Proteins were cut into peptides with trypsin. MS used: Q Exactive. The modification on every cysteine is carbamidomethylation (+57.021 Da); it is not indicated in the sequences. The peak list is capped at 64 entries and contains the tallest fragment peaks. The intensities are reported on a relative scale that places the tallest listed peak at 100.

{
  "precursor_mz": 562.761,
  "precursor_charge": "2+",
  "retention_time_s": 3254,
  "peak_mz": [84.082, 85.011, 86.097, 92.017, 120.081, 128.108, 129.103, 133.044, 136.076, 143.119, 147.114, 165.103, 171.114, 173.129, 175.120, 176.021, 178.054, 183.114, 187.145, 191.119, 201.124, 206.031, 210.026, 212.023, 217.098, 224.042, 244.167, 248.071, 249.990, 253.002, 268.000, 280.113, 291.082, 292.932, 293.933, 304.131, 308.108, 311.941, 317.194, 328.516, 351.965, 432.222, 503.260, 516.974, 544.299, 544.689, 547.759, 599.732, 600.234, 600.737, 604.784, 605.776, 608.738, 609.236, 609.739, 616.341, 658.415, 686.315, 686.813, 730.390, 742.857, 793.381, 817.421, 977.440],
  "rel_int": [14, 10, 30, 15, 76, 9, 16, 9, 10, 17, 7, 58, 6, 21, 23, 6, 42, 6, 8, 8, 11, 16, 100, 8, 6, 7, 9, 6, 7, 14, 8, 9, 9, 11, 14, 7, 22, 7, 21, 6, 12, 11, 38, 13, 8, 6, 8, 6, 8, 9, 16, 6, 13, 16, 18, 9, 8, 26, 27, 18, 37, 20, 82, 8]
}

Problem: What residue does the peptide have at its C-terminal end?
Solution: Arginine, i.e. R.

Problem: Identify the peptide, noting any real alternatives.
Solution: FCSNIADAAR
Conf.: very high

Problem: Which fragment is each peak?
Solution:
* 175.12 = y1
* 317.19 = y3
* 432.22 = y4
* 503.26 = y5
* 616.34 = y6
* 730.39 = y7
* 817.42 = y8
* 308.11 = b2
* 280.11 = a2
* 86.10 = immonium L/I
* 120.08 = immonium F
* 133.04 = immonium C(cam)